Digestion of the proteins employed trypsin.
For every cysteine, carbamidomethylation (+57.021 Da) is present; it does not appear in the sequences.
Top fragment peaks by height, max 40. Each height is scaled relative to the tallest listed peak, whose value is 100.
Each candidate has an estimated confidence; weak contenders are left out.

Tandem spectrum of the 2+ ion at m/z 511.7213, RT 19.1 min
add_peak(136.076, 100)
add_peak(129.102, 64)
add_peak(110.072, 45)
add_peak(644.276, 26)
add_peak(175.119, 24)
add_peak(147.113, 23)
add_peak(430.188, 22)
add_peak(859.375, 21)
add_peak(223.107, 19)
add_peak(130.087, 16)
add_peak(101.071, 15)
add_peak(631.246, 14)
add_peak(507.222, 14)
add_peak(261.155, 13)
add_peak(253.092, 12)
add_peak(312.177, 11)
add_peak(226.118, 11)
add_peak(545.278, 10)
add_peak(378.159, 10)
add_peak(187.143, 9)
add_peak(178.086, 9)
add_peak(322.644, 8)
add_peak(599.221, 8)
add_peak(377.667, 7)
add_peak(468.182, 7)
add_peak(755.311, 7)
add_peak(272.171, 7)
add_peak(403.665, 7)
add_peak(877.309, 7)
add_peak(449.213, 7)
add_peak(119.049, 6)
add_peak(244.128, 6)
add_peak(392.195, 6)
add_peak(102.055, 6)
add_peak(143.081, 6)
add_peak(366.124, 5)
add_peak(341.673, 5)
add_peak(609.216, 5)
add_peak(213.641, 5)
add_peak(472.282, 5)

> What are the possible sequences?
YSQHDMNK
Probability: 99%

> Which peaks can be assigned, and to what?
101.071 -> imm. Q; 110.072 -> imm. H; 129.102 -> y1-H2O; 130.087 -> y1-NH3; 136.076 -> imm. Y; 147.113 -> y1; 223.107 -> a2; 244.128 -> y2-NH3; 253.092 -> internal HD; 261.155 -> y2; 322.644 -> y5++; 377.667 -> y6-H2O++; 378.159 -> y6-NH3++; 392.195 -> y3; 430.188 -> y7++; 468.182 -> internal SQHD; 507.222 -> y4; 631.246 -> b5; 644.276 -> y5; 755.311 -> y6-NH3; 859.375 -> y7

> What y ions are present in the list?
y1, y2, y3, y4, y5 and y7.